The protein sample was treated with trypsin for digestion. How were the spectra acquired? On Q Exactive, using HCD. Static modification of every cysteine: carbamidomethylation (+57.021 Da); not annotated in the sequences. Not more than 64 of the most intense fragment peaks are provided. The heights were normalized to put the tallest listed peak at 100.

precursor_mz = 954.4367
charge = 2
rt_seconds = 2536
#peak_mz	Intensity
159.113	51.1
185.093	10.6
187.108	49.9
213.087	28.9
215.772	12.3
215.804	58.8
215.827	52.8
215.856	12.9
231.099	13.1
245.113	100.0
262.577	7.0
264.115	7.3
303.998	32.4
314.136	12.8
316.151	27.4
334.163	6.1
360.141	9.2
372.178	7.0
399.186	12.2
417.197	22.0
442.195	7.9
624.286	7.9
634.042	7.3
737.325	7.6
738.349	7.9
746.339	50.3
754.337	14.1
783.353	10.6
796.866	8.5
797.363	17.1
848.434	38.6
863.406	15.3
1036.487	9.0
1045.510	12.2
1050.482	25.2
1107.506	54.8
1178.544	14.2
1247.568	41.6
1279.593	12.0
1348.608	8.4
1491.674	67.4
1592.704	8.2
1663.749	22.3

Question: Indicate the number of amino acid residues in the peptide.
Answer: 19 residues long.

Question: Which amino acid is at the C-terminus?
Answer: E, that is, glutamate.

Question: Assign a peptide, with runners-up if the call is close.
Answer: SVETPDTAGPAQGHLSDPE
Conf.: 99%
Next best: n/a

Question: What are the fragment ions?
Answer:
| m/z | ion |
|---|---|
| 245.113 | y2 |
| 360.141 | y3 |
| 754.337 | y7 |
| 1050.482 | y10 |
| 1107.506 | y11 |
| 1178.544 | y12 |
| 1279.593 | y13 |
| 1491.674 | y15 |
| 746.339 | y15²⁺ |
| 1592.704 | y16 |
| 796.866 | y16²⁺ |
| 187.108 | b2 |
| 316.151 | b3 |
| 417.197 | b4 |
| 1348.608 | b14 |
| 1663.749 | b17 |
| 737.325 | y15-H2O²⁺ |
| 399.186 | b4-H2O |
| 783.353 | b8-H2O |
| 159.113 | a2 |
| 185.093 | internal PD-CO |
| 213.087 | internal PD |
| 231.099 | internal ET |
| 314.136 | internal TPD |
| 442.195 | internal PDTAG |

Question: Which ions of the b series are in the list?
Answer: b2, b3, b4, b14 and b17.